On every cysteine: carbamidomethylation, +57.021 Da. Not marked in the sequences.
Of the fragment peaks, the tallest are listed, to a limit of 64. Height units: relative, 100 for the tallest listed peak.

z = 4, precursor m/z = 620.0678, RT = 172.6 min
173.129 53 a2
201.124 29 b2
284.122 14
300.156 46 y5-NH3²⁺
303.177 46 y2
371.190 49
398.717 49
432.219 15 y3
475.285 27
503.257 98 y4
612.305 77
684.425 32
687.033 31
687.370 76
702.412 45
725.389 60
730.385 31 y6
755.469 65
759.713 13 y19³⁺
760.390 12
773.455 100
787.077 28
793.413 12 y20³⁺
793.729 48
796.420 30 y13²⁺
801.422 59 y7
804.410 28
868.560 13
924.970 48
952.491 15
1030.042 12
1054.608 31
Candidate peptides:
1. VTDEELKAQYEKEIANLAEQR 0.90
Elemental formula: C106H173N29O39
Calculated monoisotopic mass: 2476.2445 Da
Bond coverage: 8 of 20
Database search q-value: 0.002
Protein: Periplasmic chaperone PpiD (PP_2304, Q88KI6)
Protein positions: 245-265
Organism: Pseudomonas putida
Precursor neutral mass: 2476.242 Da
Residues whose order the peaks leave open: D3-A8, Q9-I14, N16-L17, Q20-R21

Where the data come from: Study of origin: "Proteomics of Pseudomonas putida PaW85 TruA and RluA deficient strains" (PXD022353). Origin (species): Pseudomonas putida KT2440. Sample conditions: strain: PaW85 (KT2440 isogenic); material: whole cells; genotype: rluA deletion; medium: M9 glucose + casamino acids; time: mid-log phase. Protease: trypsin. The spectra were recorded on LTQ Orbitrap XL.